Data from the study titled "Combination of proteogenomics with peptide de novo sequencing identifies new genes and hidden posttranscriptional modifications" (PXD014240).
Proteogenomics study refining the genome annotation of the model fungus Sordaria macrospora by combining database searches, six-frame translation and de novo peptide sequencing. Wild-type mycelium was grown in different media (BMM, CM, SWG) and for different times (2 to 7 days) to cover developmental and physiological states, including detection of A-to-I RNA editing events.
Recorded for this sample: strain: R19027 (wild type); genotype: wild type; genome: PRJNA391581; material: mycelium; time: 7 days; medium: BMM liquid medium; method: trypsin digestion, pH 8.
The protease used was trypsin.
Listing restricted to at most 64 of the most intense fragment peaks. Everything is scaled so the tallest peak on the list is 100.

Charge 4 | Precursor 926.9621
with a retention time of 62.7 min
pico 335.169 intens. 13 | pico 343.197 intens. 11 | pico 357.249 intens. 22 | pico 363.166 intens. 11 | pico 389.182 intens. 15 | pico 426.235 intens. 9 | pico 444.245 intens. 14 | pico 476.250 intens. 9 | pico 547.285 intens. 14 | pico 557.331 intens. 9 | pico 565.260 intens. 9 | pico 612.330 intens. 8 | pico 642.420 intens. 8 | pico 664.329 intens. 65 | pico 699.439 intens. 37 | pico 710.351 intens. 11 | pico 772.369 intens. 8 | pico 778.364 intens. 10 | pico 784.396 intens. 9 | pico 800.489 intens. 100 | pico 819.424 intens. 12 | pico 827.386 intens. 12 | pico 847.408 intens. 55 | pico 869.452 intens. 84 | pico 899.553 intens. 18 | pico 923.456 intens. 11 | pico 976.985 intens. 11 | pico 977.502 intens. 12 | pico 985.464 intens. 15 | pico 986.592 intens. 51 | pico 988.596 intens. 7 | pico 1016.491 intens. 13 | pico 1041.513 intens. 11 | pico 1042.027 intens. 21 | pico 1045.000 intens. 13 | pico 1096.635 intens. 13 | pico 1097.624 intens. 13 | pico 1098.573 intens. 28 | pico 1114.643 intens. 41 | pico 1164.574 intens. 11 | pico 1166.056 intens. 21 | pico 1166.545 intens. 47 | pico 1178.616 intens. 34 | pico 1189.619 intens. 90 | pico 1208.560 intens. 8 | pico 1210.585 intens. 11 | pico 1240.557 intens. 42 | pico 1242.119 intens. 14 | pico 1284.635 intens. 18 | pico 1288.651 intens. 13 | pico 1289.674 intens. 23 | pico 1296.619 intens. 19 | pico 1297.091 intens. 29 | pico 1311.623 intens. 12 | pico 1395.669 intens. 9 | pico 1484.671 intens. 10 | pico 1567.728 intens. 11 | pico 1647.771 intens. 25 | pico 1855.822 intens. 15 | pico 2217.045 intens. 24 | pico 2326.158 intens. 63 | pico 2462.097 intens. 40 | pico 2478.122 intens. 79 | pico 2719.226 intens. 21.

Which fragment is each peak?
800.489 is y(8), 2478.122 is b(23), 847.408 is b(8), 986.592 is y(10), 1114.643 is y(11), 699.439 is y(7), 1647.771 is b(16), 357.249 is y(3), 1166.056 is b(22) 2+, 2719.226 is b(25), 1284.635 is b(13), 899.553 is y(9), 389.182 is int. M[+15.9949]IQ, 547.285 is b(6), 1096.635 is y(11)-H2O, 335.169 is a(4), 1288.651 is y(24)-NH3 2+, 1097.624 is y(11)-NH3, 363.166 is b(4), 923.456 is b(18) 2+, 1041.513 is b(10), 343.197 is int. GSVV, 710.351 is b(7), 476.250 is b(5), 642.420 is y(6)

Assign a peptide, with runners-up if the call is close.
AGAYLAYHPPAATPEHPTQNQDM[+15.9949]IQSVTGSVVIPK [0.99]

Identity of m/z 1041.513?
mz=1041.513; ion=b(10); description=the first 10 residues (AGAYLAYHPP), charge 1+

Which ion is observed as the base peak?
m/z 800.489 is due to y(8), that is, the last 8 residues (TGSVVIPK), charge 1+.

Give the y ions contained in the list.
y3, y6, y7, y8, y9, y10 and y11.